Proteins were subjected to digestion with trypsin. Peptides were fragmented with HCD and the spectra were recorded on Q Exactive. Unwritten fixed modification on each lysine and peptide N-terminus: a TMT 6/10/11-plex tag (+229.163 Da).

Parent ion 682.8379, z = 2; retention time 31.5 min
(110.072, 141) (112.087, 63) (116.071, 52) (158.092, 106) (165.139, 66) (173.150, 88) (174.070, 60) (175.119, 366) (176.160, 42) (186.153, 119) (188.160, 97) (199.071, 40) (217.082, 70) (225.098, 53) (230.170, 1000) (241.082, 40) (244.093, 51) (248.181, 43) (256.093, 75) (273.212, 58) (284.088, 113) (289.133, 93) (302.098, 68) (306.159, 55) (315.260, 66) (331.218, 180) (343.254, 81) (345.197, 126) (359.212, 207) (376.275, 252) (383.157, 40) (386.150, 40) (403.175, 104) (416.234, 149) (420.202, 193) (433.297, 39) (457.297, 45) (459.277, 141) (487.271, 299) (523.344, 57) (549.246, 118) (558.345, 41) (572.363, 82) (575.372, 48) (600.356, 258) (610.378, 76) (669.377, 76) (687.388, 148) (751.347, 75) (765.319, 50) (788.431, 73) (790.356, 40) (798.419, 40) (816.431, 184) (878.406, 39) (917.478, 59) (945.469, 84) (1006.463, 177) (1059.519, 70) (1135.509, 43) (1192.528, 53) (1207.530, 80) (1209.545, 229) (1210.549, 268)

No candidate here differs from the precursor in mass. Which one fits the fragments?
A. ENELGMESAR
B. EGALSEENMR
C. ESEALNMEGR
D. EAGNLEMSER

B, sequence EGALSEENMR. Matched b and y fragment ions: 3 for A, 15 for B, 3 for C and 5 for D.

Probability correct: 99%
Identified fragments:
ion	m/z
imm R-NH3	112.09
y1-NH3	158.09
y1	175.12
SE-H2O internal	199.07
SE internal	217.08
tag ion	230.17
EN internal	244.09
y2-NH3	289.13
y2	306.16
a1	331.22
b1	359.21
y3-NH3	403.18
b2	416.23
y3	420.20
a3	459.28
b3	487.27
y4	549.25
a4	572.36
b4	600.36
b5-H2O	669.38
b5	687.39
y6	765.32
a6	788.43
b6-H2O	798.42
b6	816.43
y7	878.41
a7	917.48
b7	945.47
y9	1006.46
b8	1059.52